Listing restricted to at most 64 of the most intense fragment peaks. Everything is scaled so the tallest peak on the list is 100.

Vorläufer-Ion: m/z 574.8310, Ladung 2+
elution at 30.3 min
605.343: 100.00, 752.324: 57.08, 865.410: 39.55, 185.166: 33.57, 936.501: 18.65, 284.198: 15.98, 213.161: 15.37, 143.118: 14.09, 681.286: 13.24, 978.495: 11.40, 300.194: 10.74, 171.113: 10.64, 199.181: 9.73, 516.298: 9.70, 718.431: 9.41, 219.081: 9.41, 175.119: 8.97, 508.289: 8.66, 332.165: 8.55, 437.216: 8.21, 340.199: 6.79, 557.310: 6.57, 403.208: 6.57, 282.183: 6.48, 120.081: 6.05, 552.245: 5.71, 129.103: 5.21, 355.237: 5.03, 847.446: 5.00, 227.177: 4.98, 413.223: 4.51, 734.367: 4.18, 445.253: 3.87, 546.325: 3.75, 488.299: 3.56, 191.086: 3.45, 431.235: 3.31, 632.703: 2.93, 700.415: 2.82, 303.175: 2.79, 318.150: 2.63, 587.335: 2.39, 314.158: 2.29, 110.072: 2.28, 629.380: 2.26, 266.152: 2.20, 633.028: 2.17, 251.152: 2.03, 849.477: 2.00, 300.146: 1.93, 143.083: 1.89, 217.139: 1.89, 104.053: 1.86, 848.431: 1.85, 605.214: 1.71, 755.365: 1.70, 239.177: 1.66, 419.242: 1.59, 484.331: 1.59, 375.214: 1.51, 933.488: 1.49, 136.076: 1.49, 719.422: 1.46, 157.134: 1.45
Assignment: LVSMLPPAHLA (prob. 0.99)
Modified residues: none
Elemental formula: C53H89N13O13S
Error: +4.4 ppm
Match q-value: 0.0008
Source protein: L-lactate dehydrogenase complex protein LldG (SAMN02745219_00335, A0A1M6B7G7)
Protein positions: 122-132
Neutral mass: 1147.647 Da
Peptide ends: one end was not made by the enzyme
Ions assigned: 104.053 -> immonium M; 110.072 -> immonium H; 185.166 -> a2; 191.086 -> internal SM-CO; 213.161 -> b2; 219.081 -> internal SM; 251.152 -> internal HL; 266.152 -> internal PPA; 282.183 -> b3-H2O; 300.194 -> b3; 303.175 -> y6²⁺; 318.150 -> internal VSM; 332.165 -> internal SML; 340.199 -> y3; 403.208 -> internal PPAH; 413.223 -> b4-H2O; 419.242 -> internal PAHL; 431.235 -> b4; 508.289 -> y5; 516.298 -> internal PPAHL; 605.343 -> y6; 718.431 -> y7; 849.477 -> y8; 936.501 -> y9

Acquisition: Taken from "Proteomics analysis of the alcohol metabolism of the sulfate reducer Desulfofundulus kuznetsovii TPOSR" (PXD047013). Biological source: Desulfofundulus sp. TPOSR. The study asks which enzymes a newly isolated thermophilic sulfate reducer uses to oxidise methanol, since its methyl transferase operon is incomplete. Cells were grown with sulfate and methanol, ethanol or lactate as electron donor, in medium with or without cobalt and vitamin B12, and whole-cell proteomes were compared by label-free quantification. The protease here was trypsin. Tandem mass spectra were obtained on Orbitrap Exploris 480 by means of HCD fragmentation.